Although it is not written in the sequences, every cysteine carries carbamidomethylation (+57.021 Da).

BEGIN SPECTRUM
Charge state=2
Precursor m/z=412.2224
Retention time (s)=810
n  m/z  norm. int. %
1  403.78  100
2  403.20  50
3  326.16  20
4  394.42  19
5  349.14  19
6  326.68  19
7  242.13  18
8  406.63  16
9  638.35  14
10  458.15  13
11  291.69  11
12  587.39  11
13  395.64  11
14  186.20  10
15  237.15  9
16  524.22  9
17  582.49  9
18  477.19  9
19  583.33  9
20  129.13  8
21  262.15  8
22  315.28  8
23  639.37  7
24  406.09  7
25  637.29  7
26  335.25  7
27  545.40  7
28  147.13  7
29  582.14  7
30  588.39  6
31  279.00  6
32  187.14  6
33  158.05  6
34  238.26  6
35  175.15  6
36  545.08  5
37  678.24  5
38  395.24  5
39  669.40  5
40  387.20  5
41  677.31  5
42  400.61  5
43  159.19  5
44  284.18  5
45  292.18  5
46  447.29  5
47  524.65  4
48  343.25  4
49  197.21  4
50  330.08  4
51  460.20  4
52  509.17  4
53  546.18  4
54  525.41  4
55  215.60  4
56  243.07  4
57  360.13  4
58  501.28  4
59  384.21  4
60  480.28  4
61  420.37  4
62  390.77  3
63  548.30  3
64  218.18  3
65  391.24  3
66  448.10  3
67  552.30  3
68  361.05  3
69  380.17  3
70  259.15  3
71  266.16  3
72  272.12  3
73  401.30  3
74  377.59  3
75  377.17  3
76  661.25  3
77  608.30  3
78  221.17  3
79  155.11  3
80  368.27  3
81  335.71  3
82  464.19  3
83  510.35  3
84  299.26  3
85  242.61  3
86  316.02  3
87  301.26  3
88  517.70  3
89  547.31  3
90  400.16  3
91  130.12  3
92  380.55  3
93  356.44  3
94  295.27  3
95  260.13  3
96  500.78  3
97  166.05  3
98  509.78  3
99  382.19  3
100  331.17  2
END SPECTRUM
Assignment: QGYATRK
Probability: 65%
Measured neutral mass: 822.430 Da
Peak assignments: y1-H2O (129.13), y1 (147.13), a2 (158.05), b2 (186.20), b3 (349.14), parent-H2O 2+ (403.20), y5 (638.35), y5 M+1 (639.37)

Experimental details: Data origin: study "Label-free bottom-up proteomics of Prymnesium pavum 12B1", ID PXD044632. The sample comes from Prymnesium parvum. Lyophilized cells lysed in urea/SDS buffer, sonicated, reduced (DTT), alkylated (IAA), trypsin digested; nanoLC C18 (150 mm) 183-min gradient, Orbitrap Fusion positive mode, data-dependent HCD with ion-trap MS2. Sample details: strain: 12B1; material: lyophilized cell pellet; extract: tryptic peptides (urea/SDS lysate). The proteins had been digested by trypsin. Run on Orbitrap Fusion, fragmented with CID. The fragment scans are low resolution (about ±0.5 m/z).